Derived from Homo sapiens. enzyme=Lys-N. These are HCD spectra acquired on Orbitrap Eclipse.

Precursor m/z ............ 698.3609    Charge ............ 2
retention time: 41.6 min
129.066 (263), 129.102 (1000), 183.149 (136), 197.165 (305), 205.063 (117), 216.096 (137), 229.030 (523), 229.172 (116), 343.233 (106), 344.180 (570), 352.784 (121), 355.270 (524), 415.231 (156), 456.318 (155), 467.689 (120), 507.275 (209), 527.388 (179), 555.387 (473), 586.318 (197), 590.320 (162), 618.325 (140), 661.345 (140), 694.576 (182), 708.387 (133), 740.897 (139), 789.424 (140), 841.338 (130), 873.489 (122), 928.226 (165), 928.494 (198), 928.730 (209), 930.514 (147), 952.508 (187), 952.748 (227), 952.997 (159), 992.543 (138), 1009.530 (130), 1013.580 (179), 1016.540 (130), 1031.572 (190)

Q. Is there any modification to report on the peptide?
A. Yes. Mods: oxidation on M12.

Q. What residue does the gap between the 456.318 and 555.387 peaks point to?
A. Spacing 99.069 -> valine (V), residue mass 99.068.

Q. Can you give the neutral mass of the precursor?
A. 1394.707 Da, the result of (m/z minus 1.00728) times 2.

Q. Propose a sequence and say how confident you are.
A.
* KITLVSSGSGTM[+15.9949]GAA [0.99]

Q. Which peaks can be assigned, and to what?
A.
841.338	y10
343.233	b3
456.318	b4
555.387	b5
873.489	b9
930.514	b10
1031.572	b11
618.325	b13^2
527.388	a5

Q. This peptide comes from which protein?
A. Flotillin-1 (FLOT1, O75955), residues 377 to 391.

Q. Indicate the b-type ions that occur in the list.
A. b3, b4, b5, b9, b10, b11 and b13.

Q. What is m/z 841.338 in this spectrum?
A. m/z 841.338, ion y10, the last 10 residues (SSGSGTMGAA), charge 1+.